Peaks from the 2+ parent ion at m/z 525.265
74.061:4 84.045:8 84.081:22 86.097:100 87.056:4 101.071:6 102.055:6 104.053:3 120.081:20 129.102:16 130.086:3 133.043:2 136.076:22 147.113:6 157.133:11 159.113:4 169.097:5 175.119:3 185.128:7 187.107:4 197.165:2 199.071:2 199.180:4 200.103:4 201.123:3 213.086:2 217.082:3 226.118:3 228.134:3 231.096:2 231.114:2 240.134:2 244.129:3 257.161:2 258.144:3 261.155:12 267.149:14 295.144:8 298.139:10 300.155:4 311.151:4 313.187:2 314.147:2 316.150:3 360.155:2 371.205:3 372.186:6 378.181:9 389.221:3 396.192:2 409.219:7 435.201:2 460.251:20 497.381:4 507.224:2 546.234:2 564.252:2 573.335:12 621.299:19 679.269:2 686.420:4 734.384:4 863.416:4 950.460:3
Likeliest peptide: VSELPDFSR - 0.99
Calculated monoisotopic mass: 1048.5189 Da; Share of listed intensity explained: 45%; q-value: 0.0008; Source protein: Uncharacterized protein (PBR_0282, D8DV03); Location: 223-231; Order not shown by the fragments: P5-D6, F7-S8
What each peak is: 84.045 imm E-18, 86.097 imm L/I, 102.055 imm E, 120.081 imm F, 159.113 a2, 169.097 b2-18, 175.119 y1, 187.107 b2, 199.071 int. SE-18, 213.086 int. PD, 217.082 int. SE, 298.139 b3-18, 311.151 y5^2, 316.150 b3, 360.155 int. PDF, 409.219 y3, 507.224 y4-17, 621.299 y5, 734.384 y6, 950.460 y8

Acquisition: Organism(s): Segatella baroniae B14. Sample conditions: strain: B14; material: cells; medium: M2-B. Proteolysis: trypsin. The instrument in this experiment was Q Exactive HF; ions were fragmented by HCD.